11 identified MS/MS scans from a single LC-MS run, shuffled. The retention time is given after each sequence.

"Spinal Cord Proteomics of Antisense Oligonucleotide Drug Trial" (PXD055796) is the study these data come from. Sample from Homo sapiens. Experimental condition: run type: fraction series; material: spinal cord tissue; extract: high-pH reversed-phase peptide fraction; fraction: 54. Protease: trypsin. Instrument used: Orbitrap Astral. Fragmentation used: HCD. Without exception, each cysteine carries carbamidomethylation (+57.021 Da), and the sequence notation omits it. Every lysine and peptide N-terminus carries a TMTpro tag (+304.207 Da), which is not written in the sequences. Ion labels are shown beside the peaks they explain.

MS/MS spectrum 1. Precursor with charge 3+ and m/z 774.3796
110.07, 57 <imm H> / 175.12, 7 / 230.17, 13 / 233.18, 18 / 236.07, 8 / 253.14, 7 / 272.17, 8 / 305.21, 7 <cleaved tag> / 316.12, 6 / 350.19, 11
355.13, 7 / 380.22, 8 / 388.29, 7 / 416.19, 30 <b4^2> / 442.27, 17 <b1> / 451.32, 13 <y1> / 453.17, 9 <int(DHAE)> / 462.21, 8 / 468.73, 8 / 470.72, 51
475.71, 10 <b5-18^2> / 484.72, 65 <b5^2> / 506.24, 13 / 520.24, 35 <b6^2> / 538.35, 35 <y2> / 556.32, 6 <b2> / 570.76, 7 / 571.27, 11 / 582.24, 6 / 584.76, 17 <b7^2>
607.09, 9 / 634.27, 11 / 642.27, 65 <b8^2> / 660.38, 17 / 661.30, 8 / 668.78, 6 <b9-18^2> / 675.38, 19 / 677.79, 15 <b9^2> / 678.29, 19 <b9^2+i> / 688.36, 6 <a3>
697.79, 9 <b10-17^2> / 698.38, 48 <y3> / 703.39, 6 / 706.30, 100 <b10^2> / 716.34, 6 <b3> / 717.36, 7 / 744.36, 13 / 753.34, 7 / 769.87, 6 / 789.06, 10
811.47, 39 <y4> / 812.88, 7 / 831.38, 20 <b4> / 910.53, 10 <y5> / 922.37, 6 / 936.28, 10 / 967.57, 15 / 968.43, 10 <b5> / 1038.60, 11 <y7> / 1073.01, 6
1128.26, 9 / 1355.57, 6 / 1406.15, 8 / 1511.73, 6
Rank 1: HNCDHAEDAGVICSK, probability 99%
tR = 1.7 min

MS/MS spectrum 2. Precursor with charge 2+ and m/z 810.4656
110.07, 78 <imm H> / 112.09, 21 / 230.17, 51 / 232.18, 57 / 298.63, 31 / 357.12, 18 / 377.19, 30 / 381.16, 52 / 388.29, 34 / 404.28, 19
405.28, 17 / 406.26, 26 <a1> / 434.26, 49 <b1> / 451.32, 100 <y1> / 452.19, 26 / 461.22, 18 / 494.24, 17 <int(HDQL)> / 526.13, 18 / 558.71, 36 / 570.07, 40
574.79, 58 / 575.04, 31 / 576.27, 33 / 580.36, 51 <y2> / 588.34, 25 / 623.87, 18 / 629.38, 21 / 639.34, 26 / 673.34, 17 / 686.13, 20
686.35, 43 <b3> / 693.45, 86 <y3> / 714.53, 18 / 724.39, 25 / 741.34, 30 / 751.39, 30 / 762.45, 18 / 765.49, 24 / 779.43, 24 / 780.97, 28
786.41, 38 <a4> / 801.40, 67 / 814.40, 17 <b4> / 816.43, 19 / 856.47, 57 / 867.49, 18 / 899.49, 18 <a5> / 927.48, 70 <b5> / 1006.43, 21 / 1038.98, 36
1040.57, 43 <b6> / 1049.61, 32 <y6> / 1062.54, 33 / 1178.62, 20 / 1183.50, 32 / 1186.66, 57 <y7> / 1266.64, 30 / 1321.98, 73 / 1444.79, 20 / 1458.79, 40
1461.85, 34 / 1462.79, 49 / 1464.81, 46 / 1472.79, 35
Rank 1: EHDQLIEK, probability 99%
tR = 2.5 min

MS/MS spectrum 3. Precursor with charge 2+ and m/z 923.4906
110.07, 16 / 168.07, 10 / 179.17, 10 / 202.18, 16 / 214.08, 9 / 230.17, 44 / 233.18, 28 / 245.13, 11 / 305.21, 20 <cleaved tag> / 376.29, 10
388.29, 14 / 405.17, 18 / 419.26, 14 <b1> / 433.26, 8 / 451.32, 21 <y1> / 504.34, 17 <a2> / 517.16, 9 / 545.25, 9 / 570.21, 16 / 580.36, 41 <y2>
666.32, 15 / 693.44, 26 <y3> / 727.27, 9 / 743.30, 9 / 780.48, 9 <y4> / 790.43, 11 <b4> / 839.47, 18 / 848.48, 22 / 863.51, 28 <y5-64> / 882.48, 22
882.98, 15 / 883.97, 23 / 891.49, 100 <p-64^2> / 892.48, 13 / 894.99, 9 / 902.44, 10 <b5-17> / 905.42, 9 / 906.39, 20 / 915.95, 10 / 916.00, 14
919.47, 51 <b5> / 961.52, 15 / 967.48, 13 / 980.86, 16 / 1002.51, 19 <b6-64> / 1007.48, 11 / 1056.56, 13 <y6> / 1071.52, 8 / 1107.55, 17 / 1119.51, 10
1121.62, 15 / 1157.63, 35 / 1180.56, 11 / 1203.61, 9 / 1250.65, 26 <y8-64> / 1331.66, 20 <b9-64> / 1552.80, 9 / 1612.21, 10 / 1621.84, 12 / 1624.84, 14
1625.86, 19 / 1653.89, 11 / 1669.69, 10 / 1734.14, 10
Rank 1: NLEEEM[Oxidation]SLEK, probability 99%
tR = 4.6 min

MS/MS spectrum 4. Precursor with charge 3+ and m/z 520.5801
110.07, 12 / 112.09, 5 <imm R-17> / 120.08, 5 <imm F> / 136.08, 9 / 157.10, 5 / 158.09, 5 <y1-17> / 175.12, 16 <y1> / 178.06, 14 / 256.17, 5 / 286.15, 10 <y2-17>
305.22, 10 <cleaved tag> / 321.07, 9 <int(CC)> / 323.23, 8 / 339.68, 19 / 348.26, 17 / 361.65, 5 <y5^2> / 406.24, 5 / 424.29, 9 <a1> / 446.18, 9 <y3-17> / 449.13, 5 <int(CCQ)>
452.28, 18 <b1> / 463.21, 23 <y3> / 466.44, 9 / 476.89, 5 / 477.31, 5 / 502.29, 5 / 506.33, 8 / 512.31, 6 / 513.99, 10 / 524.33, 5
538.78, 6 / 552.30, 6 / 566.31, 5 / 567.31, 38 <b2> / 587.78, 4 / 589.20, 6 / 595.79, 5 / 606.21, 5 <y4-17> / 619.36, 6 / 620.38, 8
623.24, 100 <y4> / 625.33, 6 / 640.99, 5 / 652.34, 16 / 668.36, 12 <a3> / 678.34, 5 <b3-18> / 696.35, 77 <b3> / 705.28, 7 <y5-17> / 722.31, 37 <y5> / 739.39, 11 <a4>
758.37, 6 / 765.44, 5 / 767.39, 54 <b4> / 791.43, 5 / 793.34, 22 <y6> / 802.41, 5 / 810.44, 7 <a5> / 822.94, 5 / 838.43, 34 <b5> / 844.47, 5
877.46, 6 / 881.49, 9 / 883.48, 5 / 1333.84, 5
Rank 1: FDEAAVCCQR, probability 99%
tR = 3.3 min

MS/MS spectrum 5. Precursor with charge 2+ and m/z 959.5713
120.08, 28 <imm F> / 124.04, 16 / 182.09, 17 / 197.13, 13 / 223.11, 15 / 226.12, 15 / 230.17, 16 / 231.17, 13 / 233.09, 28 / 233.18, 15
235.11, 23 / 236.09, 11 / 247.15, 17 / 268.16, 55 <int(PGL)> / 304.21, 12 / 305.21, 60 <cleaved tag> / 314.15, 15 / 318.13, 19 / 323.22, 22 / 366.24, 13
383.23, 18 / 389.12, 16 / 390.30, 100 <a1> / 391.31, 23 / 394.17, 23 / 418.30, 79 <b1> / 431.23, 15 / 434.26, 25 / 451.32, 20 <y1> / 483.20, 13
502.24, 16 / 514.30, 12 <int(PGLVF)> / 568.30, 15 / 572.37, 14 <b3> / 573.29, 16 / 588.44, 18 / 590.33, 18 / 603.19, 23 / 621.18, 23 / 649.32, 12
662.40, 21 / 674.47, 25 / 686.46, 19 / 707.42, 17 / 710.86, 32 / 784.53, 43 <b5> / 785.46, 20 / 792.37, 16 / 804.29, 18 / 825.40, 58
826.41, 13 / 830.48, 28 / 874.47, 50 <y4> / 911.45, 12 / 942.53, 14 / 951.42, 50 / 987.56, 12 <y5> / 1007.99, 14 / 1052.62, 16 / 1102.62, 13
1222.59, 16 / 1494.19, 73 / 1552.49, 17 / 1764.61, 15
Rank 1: LPGLVFLYMEK, probability 99%
tR = 15.7 min

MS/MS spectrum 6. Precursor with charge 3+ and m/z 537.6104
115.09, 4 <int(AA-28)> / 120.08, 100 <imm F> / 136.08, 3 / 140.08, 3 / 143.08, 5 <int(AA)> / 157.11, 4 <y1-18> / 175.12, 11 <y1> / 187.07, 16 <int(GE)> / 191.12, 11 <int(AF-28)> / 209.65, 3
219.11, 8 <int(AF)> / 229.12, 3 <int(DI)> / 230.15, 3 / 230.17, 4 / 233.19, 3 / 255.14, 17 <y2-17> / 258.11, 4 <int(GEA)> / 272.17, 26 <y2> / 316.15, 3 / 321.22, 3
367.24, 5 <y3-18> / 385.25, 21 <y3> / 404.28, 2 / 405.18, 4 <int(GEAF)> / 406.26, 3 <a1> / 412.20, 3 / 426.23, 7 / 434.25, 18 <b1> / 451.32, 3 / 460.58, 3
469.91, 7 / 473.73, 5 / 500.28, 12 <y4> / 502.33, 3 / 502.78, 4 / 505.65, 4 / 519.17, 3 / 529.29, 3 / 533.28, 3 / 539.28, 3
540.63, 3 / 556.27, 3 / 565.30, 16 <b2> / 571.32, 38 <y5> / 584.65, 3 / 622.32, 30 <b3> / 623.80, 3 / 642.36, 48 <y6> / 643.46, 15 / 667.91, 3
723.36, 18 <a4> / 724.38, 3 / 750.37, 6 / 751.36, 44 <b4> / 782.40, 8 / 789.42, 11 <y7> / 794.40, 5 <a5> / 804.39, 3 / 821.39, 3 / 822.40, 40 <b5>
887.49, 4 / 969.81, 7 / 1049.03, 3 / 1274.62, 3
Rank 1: EMGEAFAADIPR, probability 99%
tR = 8.0 min

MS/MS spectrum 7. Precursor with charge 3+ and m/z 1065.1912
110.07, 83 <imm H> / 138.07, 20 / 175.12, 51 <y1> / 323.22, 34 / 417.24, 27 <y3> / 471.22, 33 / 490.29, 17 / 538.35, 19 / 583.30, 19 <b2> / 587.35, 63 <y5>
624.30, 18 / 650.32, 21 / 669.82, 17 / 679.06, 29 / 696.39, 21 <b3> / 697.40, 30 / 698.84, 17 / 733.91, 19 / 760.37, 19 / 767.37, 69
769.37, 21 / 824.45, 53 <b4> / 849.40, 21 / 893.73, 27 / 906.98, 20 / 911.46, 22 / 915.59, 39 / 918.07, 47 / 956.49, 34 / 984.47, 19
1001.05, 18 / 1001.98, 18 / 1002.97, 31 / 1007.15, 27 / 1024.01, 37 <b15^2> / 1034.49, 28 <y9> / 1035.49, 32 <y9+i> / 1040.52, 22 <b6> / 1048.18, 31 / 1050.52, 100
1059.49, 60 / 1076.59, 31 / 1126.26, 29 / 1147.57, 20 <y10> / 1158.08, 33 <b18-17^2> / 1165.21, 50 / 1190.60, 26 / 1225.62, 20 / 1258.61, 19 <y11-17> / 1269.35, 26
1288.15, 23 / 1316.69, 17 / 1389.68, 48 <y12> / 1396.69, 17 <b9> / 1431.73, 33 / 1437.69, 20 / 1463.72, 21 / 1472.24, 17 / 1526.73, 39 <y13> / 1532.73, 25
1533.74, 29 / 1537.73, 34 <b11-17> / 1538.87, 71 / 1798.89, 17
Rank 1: DYIQESENIASLHNQITACDAVLER, probability 99%
tR = 10.2 min

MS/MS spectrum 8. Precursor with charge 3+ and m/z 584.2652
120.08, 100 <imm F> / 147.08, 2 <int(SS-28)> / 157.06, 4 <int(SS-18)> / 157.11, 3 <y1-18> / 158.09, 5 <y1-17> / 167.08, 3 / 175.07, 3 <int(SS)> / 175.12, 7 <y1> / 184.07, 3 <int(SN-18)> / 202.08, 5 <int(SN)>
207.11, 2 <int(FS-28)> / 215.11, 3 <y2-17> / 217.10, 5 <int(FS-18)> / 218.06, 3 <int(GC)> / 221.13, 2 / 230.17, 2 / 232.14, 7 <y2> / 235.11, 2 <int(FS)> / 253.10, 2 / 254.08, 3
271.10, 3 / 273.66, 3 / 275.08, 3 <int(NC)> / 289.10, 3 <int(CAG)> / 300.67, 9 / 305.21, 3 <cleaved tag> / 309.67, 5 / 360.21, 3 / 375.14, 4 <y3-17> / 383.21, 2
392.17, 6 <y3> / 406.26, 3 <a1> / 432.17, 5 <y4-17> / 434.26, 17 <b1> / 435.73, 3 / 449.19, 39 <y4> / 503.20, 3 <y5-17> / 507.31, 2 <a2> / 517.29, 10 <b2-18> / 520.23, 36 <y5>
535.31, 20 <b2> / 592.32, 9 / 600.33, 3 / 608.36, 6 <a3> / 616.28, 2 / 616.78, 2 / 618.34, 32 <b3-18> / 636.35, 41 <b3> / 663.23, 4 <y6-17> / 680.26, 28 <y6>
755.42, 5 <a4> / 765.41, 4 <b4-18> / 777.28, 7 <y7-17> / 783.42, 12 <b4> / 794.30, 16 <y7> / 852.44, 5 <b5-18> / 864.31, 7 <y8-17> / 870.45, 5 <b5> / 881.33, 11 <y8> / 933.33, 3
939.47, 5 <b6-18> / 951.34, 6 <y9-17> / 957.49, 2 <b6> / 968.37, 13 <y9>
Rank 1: ETTFSSNCAGCGR, probability 99%
tR = 1.8 min

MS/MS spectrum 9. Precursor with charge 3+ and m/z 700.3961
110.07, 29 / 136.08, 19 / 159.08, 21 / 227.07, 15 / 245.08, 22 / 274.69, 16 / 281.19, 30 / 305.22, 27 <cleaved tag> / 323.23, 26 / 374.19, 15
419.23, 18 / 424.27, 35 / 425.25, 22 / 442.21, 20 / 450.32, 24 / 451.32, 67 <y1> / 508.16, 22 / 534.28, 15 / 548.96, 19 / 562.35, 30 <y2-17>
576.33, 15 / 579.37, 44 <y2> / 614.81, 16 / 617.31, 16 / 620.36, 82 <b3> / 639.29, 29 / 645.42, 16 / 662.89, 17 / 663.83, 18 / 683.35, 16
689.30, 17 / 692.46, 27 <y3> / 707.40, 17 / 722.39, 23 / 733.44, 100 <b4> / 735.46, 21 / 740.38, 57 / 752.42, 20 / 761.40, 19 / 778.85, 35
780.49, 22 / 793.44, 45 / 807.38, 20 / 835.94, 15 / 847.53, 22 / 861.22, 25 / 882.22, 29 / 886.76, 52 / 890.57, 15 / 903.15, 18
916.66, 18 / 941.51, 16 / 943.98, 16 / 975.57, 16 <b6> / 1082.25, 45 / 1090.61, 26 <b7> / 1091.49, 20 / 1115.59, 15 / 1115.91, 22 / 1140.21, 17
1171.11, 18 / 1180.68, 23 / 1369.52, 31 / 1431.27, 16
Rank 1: SDILIEDETSIQK, probability 99%
tR = 8.9 min

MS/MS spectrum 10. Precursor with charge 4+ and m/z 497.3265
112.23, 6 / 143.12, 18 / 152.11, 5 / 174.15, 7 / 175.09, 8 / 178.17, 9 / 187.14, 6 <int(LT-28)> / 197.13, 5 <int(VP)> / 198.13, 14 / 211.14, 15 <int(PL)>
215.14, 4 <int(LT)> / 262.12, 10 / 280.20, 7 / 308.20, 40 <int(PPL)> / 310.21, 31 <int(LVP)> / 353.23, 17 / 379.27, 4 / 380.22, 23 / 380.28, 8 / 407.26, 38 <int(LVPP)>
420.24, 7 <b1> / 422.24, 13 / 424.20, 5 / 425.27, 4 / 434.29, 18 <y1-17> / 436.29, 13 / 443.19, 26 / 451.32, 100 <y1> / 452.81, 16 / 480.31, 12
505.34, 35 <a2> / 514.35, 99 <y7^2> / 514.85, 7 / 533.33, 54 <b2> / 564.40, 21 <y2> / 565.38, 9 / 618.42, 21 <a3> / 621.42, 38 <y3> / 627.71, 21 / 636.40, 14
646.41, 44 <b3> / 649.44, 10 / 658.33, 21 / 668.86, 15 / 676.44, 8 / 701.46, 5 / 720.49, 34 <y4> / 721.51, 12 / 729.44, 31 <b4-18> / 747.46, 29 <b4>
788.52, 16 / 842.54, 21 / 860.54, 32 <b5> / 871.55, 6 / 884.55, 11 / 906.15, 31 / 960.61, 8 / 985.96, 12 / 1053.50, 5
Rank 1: DLLTLVPPLVGLK, probability 99%
tR = 16.3 min

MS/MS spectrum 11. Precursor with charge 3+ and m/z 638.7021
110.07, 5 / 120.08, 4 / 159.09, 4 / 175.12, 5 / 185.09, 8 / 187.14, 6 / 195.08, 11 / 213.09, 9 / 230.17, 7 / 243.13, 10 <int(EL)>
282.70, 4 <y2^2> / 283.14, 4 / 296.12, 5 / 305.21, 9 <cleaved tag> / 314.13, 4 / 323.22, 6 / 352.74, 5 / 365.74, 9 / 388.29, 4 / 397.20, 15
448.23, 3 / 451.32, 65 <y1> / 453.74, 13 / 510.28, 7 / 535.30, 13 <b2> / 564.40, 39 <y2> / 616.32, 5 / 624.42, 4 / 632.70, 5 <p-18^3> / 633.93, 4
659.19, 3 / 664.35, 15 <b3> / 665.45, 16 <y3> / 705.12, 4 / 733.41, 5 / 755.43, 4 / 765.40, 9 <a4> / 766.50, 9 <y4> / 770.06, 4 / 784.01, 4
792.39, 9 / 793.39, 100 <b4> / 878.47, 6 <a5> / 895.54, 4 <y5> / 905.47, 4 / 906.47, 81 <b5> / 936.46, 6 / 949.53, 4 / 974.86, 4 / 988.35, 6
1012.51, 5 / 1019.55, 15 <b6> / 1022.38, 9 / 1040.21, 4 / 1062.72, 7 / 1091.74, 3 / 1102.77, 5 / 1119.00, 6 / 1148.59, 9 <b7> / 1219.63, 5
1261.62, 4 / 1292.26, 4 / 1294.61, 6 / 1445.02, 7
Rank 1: TEEELLETTLK, probability 99%
tR = 9.9 min